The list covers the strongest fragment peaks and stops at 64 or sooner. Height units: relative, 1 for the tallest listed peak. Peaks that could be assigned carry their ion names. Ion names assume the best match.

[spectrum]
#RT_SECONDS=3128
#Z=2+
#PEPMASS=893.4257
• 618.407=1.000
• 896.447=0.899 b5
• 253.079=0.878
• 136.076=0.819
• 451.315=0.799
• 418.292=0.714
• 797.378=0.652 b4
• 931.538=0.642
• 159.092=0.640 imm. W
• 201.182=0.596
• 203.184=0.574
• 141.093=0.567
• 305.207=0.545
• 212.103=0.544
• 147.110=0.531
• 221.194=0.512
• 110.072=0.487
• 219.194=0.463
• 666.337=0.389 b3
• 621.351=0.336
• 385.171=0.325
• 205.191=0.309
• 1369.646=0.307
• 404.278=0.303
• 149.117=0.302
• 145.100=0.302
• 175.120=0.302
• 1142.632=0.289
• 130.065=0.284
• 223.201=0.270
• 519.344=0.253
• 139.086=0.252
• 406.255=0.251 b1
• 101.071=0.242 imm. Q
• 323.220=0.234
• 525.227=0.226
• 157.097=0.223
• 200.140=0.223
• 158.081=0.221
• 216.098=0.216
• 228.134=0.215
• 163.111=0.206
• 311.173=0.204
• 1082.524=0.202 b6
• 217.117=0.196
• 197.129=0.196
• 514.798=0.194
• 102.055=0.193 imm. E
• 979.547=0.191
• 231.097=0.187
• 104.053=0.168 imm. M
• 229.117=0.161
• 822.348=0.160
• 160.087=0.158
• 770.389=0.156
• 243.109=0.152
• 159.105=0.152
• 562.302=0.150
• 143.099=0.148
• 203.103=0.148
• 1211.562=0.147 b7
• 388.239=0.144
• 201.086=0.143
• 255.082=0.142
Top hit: [+304.2054]-TMEMVWEGSQNLG [favoured]
Neutral mass: 1784.837 Da

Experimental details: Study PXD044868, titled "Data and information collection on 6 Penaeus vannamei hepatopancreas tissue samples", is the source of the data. Biological source: Penaeus vannamei. Experimental condition: material: hepatopancreas; treatment: white spot syndrome virus infection; time: 12 h post infection. Proteins were digested with trypsin. The spectra were recorded on Q Exactive HF.